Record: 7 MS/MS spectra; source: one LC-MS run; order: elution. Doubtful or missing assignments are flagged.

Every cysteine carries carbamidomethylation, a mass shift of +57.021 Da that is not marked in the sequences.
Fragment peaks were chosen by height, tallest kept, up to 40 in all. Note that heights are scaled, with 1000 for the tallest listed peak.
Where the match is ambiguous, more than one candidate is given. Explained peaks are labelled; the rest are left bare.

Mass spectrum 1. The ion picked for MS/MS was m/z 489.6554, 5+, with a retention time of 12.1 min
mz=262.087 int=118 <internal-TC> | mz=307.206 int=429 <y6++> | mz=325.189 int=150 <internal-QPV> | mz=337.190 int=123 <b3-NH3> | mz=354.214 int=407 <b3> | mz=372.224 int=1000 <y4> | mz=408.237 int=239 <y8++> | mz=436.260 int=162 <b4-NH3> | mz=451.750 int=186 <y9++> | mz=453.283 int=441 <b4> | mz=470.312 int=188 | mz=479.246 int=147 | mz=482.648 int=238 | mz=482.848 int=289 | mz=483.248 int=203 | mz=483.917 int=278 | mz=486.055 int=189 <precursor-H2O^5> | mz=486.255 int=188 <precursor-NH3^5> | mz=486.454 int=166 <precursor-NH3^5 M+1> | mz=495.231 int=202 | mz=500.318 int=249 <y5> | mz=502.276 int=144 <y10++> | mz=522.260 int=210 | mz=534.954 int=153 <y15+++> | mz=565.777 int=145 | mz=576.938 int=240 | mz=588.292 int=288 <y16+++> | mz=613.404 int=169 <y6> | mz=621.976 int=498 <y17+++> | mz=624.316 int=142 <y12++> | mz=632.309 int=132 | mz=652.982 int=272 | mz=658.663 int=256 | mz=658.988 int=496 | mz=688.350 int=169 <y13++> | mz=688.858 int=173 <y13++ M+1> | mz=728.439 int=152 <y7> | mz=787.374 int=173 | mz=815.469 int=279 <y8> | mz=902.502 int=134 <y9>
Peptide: KQPVQTCNLKEDTSSDIKPGAK
Certainty: 0.99
PTMs: only the fixed ones
Monoisotopic mass: 2443.2377 Da
Error: +1.2 ppm

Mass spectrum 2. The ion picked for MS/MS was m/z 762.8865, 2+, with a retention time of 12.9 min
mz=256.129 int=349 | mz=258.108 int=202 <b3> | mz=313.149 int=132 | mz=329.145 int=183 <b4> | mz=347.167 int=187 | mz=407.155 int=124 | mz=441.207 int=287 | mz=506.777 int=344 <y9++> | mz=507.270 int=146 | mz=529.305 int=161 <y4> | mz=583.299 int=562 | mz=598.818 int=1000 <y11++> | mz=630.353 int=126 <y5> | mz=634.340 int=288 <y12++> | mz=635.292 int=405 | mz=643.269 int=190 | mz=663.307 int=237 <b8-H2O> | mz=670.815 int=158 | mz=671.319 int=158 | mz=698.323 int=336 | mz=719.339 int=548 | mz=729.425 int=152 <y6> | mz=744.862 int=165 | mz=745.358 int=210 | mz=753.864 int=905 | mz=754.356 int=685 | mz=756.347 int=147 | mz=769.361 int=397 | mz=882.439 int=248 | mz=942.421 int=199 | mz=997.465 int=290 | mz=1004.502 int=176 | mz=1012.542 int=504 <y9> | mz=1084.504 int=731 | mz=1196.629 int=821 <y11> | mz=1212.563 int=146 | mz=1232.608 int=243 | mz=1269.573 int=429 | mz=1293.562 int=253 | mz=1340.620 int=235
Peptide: EGAAPSPADVTPEKR
Certainty: 0.90
PTMs: none
Monoisotopic mass: 1523.7580 Da
Error: +0.3 ppm
Further peaks fit a co-eluting peptide: SPAGQSDIADHVDGR (2+), giving 256.129 -> b3, 313.149 -> b4, 347.167 -> y3, 441.207 -> b5, 583.299 -> y5, 643.269 -> b7, 698.323 -> y6, 756.347 -> b8, 769.361 -> y7, 882.439 -> y8, 942.421 -> b10, 997.465 -> y9, 1084.504 -> y10, 1212.563 -> y11, 1293.562 -> b13, 1340.620 -> y13

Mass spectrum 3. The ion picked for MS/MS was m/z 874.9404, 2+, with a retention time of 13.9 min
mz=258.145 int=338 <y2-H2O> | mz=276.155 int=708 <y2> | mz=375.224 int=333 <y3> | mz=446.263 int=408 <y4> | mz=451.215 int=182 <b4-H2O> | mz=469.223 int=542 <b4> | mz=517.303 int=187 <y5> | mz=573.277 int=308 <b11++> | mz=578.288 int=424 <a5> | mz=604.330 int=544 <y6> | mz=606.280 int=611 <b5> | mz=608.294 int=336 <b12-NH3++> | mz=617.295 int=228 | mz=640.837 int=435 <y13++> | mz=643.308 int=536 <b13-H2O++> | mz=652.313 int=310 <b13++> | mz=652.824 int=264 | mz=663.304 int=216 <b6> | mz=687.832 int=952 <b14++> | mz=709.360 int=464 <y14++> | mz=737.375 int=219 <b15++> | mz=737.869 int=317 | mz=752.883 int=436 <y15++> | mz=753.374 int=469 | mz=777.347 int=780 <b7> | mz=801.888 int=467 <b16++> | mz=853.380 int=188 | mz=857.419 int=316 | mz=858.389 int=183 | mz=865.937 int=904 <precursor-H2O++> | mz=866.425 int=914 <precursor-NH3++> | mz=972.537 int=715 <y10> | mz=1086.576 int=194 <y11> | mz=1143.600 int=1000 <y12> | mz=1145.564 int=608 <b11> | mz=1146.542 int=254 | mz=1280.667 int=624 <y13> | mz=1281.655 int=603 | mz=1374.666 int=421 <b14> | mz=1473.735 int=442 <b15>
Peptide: MLSHHGNPTGISAAVEK
Certainty: 0.99
PTMs: none
Monoisotopic mass: 1747.8676 Da
Error: -0.7 ppm

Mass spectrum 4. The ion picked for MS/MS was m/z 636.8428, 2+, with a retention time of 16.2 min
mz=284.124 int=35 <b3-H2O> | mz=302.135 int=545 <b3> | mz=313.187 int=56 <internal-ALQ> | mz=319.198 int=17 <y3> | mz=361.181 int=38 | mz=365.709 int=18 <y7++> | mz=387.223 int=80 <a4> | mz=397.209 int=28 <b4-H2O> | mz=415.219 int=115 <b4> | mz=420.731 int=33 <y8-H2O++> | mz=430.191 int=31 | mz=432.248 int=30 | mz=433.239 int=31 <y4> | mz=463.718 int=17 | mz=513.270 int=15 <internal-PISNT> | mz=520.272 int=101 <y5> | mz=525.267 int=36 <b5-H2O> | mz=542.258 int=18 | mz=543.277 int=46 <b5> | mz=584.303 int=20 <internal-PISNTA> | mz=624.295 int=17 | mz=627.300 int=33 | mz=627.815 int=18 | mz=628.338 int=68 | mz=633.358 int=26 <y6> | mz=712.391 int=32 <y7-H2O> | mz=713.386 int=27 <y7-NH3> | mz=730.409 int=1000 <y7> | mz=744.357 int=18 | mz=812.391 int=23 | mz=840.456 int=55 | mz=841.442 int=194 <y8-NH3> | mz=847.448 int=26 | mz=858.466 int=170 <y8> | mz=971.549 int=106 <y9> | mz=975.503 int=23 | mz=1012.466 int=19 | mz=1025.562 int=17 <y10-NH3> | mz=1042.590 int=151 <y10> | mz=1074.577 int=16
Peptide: TEALQPISNTAK
Certainty: 0.99
PTMs: none
Monoisotopic mass: 1271.6721 Da
Error: -0.9 ppm

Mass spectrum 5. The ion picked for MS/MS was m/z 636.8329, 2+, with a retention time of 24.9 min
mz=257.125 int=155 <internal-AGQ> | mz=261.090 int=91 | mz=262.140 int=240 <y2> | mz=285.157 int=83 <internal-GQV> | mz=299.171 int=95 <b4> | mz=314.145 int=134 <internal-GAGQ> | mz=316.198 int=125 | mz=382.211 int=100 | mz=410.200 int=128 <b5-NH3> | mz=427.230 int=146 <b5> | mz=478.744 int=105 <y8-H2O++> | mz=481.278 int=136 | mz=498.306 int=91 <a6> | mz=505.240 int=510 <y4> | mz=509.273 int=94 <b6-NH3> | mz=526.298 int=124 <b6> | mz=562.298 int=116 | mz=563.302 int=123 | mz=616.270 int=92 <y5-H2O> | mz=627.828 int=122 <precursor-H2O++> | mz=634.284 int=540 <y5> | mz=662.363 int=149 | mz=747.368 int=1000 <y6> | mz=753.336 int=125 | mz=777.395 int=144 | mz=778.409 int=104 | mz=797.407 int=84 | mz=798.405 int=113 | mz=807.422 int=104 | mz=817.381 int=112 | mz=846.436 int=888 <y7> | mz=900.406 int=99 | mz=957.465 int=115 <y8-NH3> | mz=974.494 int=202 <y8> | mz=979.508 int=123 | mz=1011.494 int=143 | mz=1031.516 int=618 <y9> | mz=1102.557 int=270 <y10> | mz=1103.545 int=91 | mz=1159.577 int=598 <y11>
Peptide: LGAGQVIEGWDK
Certainty: 0.99
PTMs: none
Monoisotopic mass: 1271.6510 Da
Error: +0.2 ppm

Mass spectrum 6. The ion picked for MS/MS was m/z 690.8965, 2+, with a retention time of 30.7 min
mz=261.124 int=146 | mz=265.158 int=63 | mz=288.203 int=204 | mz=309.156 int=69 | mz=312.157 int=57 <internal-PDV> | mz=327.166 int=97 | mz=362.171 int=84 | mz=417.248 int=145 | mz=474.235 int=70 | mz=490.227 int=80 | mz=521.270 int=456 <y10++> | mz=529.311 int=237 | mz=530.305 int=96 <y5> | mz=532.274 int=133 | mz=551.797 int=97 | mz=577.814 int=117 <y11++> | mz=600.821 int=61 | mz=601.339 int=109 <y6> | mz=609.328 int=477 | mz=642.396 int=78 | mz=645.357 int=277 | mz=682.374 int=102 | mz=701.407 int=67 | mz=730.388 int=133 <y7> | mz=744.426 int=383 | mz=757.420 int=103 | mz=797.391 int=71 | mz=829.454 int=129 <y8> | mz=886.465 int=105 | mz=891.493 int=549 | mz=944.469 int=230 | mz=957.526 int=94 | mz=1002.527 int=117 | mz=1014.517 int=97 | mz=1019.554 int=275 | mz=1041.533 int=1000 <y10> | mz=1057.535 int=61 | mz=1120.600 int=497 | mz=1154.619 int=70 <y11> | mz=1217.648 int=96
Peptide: ILIPDVEAINAGR
Certainty: 0.99
PTMs: none
Monoisotopic mass: 1379.7773 Da
Error: +0.9 ppm
Further peaks fit a co-eluting peptide: YPTQFVIDELR (2+), giving 261.124 -> b2, 288.203 -> y2, 362.171 -> b3, 417.248 -> y3, 490.227 -> b4, 532.274 -> y4, 645.357 -> y5, 744.426 -> y6, 891.493 -> y7, 1019.554 -> y8, 1120.600 -> y9, 1217.648 -> y10

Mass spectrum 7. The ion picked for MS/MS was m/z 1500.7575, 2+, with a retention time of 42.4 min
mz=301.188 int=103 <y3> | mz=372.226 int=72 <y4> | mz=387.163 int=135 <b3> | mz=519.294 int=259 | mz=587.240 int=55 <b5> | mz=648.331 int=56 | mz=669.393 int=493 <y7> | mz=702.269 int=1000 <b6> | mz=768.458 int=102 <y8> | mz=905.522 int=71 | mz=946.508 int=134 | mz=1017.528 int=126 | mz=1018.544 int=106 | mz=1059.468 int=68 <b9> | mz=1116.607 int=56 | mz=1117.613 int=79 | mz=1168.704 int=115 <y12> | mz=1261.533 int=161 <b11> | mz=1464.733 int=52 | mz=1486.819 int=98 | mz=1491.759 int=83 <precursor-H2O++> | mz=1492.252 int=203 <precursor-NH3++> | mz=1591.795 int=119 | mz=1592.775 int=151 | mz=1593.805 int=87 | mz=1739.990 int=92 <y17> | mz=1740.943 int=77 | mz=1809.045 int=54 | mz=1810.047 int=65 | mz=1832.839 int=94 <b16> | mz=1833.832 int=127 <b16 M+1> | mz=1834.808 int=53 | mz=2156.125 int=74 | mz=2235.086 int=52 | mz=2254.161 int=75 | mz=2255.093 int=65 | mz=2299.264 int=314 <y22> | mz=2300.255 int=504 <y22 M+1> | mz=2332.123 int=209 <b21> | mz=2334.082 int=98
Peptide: RDDAEDPIFSDTLELDLSTVVPSLAGPK
Certainty: 0.45
Not ruled out: RDDAEDPLFSDTLELDLSTVVPSLAGPK (confidence 0.45)
The I/L forms fit the peaks equally well.

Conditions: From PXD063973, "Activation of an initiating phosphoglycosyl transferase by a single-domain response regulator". The sample material stems from Myxococcus xanthus DK 1622. The sample: strain: DK1622 background; material: cells. Proteolytic enzyme: trypsin. Acquisition: HCD on Orbitrap Exploris 480.